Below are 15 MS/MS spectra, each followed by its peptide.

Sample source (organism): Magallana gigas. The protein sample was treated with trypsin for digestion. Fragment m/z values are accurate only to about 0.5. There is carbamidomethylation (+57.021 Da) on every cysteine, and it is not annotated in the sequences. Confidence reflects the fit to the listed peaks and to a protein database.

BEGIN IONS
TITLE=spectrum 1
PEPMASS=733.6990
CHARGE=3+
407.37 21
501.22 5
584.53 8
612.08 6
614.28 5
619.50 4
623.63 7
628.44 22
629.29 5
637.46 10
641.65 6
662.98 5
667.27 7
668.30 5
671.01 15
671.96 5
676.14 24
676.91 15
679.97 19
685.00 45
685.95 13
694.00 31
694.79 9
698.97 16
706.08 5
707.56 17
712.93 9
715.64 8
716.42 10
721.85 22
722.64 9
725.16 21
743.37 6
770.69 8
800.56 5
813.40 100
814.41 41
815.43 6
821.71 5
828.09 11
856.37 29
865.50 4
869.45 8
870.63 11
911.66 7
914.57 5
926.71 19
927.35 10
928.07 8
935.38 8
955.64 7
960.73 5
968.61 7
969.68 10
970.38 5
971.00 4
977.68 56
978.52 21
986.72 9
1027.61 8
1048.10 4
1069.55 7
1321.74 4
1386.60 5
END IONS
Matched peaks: y6+ (716.42), y7++ (407.37), y8+ (926.71), y16++ (870.63), y17++ (927.35), y18++ (977.68), b12++ (637.46), b13+ (1386.60), b13++ (694.00), y13-H2O++ (707.56), y18-H2O++ (968.61), b6-NH3+ (614.28), b12-H2O++ (628.44), b13-H2O++ (685.00), y7+ or y15++ (813.40)
Proposed peptides: {"NMTLNGHVGFDSLPDQLVNK": 0.90}

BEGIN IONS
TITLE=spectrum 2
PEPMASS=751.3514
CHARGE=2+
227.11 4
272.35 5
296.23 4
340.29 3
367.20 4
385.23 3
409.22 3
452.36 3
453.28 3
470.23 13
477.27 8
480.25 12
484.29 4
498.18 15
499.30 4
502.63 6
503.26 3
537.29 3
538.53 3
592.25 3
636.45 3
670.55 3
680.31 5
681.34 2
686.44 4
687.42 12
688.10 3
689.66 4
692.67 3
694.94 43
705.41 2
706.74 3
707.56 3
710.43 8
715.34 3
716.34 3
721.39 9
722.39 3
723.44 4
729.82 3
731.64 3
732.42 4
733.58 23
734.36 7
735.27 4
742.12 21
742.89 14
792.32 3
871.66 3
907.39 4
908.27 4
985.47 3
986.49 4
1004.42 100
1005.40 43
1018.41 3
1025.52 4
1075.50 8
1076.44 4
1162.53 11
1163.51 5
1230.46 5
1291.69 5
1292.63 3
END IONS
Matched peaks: y5+ (477.27), y6+ (592.25), y7+ (721.39), y9+ (907.39), y10+ (1004.42), y11+ (1075.50), y12+ (1162.53), y13+ (1291.69), y14++ (694.94), b3+ (340.29), b5+ (498.18), b10+ (1025.52), y10-H2O+ (986.49), b4-H2O+ (409.22), b5-H2O+ (480.25), a5+ (470.23), precursor-H2O++ (742.12), b5+ M+1 (499.30), y7+ M+1 (722.39), y10+ M+1 (1005.40), y11+ M+1 (1076.44), y12+ M+1 (1163.51), y13+ M+1 (1292.63)
Proposed peptides: {"LPESAPGEEDSTAAK": 0.99}

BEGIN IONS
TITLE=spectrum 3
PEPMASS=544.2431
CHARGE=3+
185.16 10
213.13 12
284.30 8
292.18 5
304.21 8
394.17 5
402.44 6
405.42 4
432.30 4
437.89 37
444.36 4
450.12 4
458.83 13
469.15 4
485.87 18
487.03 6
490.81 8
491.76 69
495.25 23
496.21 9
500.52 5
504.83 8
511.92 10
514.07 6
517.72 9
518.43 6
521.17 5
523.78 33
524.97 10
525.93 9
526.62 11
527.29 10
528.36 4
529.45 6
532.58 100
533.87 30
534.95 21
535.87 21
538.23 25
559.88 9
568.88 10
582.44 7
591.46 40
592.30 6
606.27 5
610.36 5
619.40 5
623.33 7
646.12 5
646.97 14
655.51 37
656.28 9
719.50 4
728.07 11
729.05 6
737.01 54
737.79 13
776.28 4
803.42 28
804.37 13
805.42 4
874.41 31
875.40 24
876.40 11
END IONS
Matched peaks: y3+ (394.17), y4+ (495.25), y5+ (623.33), y6++ (405.42), y7++ (469.15), y8++ (533.87), y9++ (591.46), y10++ (655.51), y11++ (737.01), y11+++ (491.76), b4+ (450.12), b8++ (504.83), b9++ (568.88), b10++ (619.40), y5-NH3+ (606.27), b3-H2O+ (304.21), b9-H2O++ (559.88), y4+ M+1 (496.21)
Proposed peptides: {"GTYQDEKWQTSCK": 0.99}

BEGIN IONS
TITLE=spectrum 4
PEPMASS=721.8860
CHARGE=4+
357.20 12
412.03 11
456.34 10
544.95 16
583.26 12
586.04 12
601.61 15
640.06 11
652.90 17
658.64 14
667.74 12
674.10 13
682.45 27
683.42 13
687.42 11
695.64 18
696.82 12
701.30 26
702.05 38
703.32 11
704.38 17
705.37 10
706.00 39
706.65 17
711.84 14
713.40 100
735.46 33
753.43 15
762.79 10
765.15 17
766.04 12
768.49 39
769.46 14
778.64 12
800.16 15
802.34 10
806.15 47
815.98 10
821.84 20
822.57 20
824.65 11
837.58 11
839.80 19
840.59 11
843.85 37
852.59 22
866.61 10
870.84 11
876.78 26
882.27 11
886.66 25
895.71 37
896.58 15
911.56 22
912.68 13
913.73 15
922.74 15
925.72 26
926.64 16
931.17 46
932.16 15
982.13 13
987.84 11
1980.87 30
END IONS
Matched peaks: y7+ (753.43), y8+ (866.61), y14++ (778.64), y16++ (895.71), y17++ (931.17), y18++ (987.84), y22+++ (768.49), y23+++ (806.15), y24+++ (843.85), y25+++ (876.78), b3+ (357.20), b5+ (583.26), b9+ (911.56), b19+++ (674.10), b26+++ (913.73), y16-H2O++ (886.66), b8-H2O+ (822.57), b14-H2O++ (713.40), b17-H2O++ (882.27), y12++ or y18-H2O+++ (652.90), y6+ or b6+ (682.45), b9+ M+1 (912.68)
Proposed peptides: {"CPVLLVTGALASFNHTVHTLAGFM(+15.99)LAK": 0.99}

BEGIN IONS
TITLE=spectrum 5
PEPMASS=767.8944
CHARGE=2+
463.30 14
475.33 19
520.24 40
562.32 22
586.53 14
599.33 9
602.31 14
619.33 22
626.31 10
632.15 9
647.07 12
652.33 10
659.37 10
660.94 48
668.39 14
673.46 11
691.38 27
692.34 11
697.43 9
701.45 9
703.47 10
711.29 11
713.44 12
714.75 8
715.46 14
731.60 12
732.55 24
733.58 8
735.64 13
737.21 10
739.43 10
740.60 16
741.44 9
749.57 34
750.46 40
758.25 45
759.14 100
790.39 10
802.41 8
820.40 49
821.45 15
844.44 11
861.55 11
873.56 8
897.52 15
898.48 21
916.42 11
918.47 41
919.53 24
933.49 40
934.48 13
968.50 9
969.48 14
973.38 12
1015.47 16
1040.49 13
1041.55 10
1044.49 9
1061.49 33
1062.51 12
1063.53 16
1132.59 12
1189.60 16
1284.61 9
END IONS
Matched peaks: y4+ (475.33), y5+ (562.32), y6+ (691.38), y7+ (820.40), y8+ (933.49), y9+ (1061.49), y10+ (1189.60), y11++ (660.94), b5+ (602.31), b6+ (715.46), b7+ (844.44), b8+ (973.38), y7-H2O+ (802.41), y8-NH3+ (916.42), y9-NH3+ (1044.49), b6-H2O+ (697.43), precursor-H2O++ (759.14), y6+ M+1 (692.34), y7+ M+1 (821.45), y8+ M+1 (934.48), y9+ M+1 (1062.51)
Proposed peptides: {"LTMQQLEESSQLK": 0.99}

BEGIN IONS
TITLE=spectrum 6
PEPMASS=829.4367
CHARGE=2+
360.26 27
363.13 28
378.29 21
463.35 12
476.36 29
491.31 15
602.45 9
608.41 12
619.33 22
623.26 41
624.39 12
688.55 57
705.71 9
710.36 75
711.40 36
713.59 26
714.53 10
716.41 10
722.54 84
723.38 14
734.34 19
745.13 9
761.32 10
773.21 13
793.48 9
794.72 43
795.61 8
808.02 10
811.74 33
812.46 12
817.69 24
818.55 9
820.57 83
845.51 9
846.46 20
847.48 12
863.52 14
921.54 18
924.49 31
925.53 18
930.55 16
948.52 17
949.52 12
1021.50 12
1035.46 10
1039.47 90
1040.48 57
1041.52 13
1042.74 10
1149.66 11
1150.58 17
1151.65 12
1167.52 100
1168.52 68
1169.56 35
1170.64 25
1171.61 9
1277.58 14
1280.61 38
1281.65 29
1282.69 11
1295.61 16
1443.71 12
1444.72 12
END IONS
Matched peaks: y3+ (363.13), y4+ (476.36), y5+ (623.26), y6+ (710.36), y8+ (924.49), y9+ (1039.47), y10+ (1167.52), y11+ (1280.61), y12+ (1443.71), y12++ (722.54), b3+ (378.29), b4+ (491.31), b5+ (619.33), b6+ (734.34), b8+ (948.52), b9+ (1035.46), b11+ (1295.61), y9-H2O+ (1021.50), b3-H2O+ (360.26), b6-H2O+ (716.41), b8-H2O+ (930.55), b11-H2O+ (1277.58), precursor-H2O++ (820.57), y5+ M+1 (624.39), y6+ M+1 (711.40), y8+ M+1 (925.53), b8+ M+1 (949.52), y9+ M+1 (1040.48), y10+ M+1 (1168.52), y11+ M+1 (1281.65), y12+ M+1 (1444.72)
Proposed peptides: {"LTYLQDTLSFLTDK": 0.99}

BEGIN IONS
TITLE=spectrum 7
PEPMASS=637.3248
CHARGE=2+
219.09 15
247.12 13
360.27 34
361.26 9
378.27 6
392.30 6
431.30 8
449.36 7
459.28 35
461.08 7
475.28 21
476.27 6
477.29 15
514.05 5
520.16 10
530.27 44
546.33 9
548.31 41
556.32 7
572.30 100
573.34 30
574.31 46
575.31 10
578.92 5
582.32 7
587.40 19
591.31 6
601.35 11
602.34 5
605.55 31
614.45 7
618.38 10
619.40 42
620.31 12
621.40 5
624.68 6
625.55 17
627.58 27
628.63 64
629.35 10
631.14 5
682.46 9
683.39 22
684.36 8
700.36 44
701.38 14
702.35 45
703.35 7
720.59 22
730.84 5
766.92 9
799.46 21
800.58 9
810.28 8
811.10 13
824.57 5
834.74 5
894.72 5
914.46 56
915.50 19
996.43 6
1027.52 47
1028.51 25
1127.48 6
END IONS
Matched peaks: y5+ (572.30), y6+ (700.36), y8+ (914.46), y9+ (1027.52), b2+ (247.12), b5+ (574.31), b6+ (702.35), b9+ (1028.51), b10+ (1127.48), y6-H2O+ (682.46), y6-NH3+ (683.39), b5-H2O+ (556.32), a2+ (219.09), a5+ (546.33), y3+ or b3+ (360.27), y4+ or b4+ (475.28), y7+ or b7+ (799.46), precursor-H2O++ (628.63), y5+ M+1 (573.34), b5+ M+1 (575.31), y6+ M+1 (701.38), b6+ M+1 (703.35), y8+ M+1 (915.50)
Proposed peptides: {"M(+15.99)VLDVQPDNVK": 0.99}

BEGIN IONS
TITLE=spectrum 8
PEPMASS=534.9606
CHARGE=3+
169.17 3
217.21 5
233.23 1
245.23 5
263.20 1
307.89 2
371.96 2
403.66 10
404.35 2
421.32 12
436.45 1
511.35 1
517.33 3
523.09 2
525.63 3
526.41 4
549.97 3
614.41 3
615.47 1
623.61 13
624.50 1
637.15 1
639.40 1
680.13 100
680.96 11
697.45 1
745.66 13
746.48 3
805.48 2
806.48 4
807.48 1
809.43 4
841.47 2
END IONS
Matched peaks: y5+ (517.33), y6+ (614.41), y10++ (549.97), y11++ (623.61), y12++ (680.13), y13++ (745.66), b2+ (245.23), a2+ (217.21), y6+ M+1 (615.47)
Proposed peptides: {"IMLFNLEKPADGVR": 0.99}

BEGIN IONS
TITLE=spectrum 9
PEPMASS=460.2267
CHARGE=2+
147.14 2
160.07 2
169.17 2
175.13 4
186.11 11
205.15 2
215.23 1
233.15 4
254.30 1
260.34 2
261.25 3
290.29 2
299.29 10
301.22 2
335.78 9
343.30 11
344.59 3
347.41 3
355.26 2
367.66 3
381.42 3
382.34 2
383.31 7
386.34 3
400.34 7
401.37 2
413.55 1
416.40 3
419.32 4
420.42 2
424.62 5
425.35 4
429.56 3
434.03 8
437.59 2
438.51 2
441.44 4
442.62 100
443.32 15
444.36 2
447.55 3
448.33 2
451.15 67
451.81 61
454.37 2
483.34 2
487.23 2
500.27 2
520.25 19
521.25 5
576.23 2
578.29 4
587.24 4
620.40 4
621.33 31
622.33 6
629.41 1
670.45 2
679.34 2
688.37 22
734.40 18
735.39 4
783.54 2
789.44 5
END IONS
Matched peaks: y1+ (175.13), y2+ (290.29), y3+ (419.32), y4+ (520.25), y5+ (621.33), y6+ (734.40), b2+ (186.11), b3+ (299.29), b4+ (400.34), b4-NH3+ (383.31), precursor-H2O++ (451.15), b4+ M+1 (401.37), y3+ M+1 (420.42), y4+ M+1 (521.25), y5+ M+1 (622.33), y6+ M+1 (735.39)
Proposed peptides: {"ANLTTEDR": 0.99}

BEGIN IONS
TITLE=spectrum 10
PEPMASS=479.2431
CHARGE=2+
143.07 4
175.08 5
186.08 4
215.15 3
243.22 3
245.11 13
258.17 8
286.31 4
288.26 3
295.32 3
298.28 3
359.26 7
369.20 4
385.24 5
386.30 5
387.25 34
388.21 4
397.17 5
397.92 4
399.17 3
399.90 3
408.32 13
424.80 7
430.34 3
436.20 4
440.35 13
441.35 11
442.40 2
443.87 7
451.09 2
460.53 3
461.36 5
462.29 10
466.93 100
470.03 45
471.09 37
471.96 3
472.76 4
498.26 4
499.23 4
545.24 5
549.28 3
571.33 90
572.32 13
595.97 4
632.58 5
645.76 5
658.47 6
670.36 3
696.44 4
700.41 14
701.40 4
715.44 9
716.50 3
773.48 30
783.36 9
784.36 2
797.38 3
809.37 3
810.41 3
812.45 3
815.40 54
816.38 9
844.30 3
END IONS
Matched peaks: y1+ (175.08), y2+ (288.26), y4+ (571.33), y5+ (700.41), y6+ (815.40), y6++ (408.32), b2+ (143.07), b3+ (258.17), b4+ (387.25), b6+ (670.36), b7+ (783.36), y6-H2O+ (797.38), b4-H2O+ (369.20), precursor-H2O++ (470.03), b4+ M+1 (388.21), y4+ M+1 (572.32), y5+ M+1 (701.40), b7+ M+1 (784.36), y6+ M+1 (816.38)
Proposed peptides: {"AADEPWLR": 0.99}

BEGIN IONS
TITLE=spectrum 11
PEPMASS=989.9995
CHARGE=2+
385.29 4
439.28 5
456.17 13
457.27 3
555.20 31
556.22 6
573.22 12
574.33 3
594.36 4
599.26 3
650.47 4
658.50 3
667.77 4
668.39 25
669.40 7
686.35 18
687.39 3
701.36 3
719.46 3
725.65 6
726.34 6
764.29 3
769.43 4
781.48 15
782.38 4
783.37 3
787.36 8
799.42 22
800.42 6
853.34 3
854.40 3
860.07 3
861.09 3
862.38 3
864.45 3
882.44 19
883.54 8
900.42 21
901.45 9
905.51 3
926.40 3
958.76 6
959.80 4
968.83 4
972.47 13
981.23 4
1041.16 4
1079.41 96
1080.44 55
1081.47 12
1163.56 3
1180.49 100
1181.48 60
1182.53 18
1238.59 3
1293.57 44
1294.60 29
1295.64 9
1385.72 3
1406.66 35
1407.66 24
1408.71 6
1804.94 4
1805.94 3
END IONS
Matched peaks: y5+ (594.36), y7+ (853.34), y9+ (1079.41), y10+ (1180.49), y11+ (1293.57), y12+ (1406.66), b6+ (573.22), b7+ (686.35), b8+ (799.42), b9+ (900.42), b13+ (1385.72), b17+ (1804.94), y10-NH3+ (1163.56), b5-H2O+ (456.17), b6-H2O+ (555.20), b7-H2O+ (668.39), b8-H2O+ (781.48), b9-H2O+ (882.44), b5-H2O+ M+1 (457.27), b6+ M+1 (574.33), b7-H2O+ M+1 (669.40), b7+ M+1 (687.39), b8+ M+1 (800.42), b9-H2O+ M+1 (883.54), b9+ M+1 (901.45), y9+ M+1 (1080.44), y10+ M+1 (1181.48), y11+ M+1 (1294.60), y12+ M+1 (1407.66), b17+ M+1 (1805.94)
Proposed peptides: {"SLSDAVIITPEQMSQGFR": 0.90}

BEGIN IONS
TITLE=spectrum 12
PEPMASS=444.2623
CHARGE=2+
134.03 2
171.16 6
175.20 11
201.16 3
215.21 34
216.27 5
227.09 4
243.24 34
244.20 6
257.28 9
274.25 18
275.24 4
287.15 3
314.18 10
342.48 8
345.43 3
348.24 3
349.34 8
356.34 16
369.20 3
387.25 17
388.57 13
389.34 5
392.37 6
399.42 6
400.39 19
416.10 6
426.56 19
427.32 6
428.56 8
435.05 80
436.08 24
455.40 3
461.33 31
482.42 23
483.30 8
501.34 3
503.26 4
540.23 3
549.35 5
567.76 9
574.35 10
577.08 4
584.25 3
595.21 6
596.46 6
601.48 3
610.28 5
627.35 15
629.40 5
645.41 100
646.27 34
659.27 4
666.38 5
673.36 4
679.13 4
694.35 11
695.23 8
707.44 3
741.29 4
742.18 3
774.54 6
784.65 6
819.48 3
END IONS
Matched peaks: y3+ (348.24), y4+ (461.33), y5+ (574.35), y6+ (645.41), y7+ (774.54), b2+ (243.24), b3+ (314.18), b6+ (627.35), a2+ (215.21), precursor-H2O++ (435.05), y6+ M+1 (646.27)
Proposed peptides: {"LEAIISNK": 0.99}

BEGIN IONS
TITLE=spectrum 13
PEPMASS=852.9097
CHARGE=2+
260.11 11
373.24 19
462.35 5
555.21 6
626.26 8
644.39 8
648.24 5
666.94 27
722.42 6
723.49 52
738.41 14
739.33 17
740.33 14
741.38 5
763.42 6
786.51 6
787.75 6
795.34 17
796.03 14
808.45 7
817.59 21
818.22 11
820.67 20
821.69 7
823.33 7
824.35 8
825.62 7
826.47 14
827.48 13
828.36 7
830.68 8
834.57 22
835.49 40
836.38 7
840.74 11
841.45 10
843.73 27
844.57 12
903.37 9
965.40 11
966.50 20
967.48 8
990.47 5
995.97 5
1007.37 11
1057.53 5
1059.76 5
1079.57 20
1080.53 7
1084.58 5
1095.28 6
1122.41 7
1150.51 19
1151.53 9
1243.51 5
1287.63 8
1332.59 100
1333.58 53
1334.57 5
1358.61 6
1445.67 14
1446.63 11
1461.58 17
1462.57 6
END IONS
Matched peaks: y5+ (648.24), y6+ (763.42), y8+ (1007.37), y9+ (1122.41), y11+ (1332.59), y11++ (666.94), y12+ (1445.67), y12++ (723.49), b2+ (260.11), b3+ (373.24), b9+ (1057.53), b12+ (1461.58), y8-NH3+ (990.47), a5+ (555.21), precursor-H2O++ (843.73), y12+ M+1 (1446.63), b12+ M+1 (1462.57)
Proposed peptides: {"MQLPLDEDDYLQPK": 0.99}

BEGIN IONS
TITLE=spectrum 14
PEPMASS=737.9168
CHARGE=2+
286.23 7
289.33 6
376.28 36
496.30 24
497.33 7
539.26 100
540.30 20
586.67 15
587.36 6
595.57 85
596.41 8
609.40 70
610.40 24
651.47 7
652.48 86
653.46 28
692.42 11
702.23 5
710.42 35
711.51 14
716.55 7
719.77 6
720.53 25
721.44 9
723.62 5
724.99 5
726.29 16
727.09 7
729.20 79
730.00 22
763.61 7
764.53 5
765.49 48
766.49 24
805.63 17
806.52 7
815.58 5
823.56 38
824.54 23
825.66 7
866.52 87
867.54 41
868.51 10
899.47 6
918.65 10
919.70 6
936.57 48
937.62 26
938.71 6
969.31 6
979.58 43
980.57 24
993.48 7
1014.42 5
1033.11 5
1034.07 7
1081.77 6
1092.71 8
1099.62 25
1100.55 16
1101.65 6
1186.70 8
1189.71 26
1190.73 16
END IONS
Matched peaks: y2+ (289.33), y3+ (376.28), y4+ (539.26), y5+ (652.48), y6+ (765.49), y7+ (866.52), y8+ (979.58), y9+ (1092.71), y10+ (1189.71), y10++ (595.57), b3+ (286.23), b5+ (496.30), b6+ (609.40), b7+ (710.42), b8+ (823.56), b9+ (936.57), b10+ (1099.62), b11+ (1186.70), b7-H2O+ (692.42), b9-H2O+ (918.65), b10-H2O+ (1081.77), precursor-H2O++ (729.20), b5+ M+1 (497.33), y4+ M+1 (540.30), b6+ M+1 (610.40), y5+ M+1 (653.46), b7+ M+1 (711.51), y6+ M+1 (766.49), b8+ M+1 (824.54), y7+ M+1 (867.54), b9-H2O+ M+1 (919.70), b9+ M+1 (937.62), y8+ M+1 (980.57), b10+ M+1 (1100.55), y10+ M+1 (1190.73)
Proposed peptides: {"LGDPILTLLYSNR": 0.99}

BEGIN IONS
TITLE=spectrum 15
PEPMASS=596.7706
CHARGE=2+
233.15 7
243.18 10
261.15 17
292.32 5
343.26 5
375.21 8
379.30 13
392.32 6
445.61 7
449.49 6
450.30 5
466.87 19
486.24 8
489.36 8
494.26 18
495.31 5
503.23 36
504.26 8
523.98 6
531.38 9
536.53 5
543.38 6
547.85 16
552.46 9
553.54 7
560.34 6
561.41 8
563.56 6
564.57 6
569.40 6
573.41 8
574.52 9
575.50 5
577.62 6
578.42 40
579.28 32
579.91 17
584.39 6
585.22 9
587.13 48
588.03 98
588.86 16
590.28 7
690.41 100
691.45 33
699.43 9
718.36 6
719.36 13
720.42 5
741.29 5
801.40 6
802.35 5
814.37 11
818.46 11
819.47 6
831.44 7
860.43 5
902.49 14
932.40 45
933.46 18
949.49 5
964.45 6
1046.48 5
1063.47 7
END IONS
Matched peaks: y3+ (379.30), y4+ (494.26), y6+ (690.41), y7+ (818.46), y8+ (932.40), y8++ (466.87), y9++ (531.38), b2+ (261.15), b3+ (375.21), b4+ (503.23), b6+ (699.43), b7+ (814.37), b9+ (1046.48), y7-NH3+ (801.40), b2-H2O+ (243.18), b4-NH3+ (486.24), a2+ (233.15), precursor-H2O++ (588.03), y4+ M+1 (495.31), b4+ M+1 (504.26), y6+ M+1 (691.45), y7+ M+1 (819.47), y8+ M+1 (933.46)
Proposed peptides: {"MENQPVDMTK": 0.99}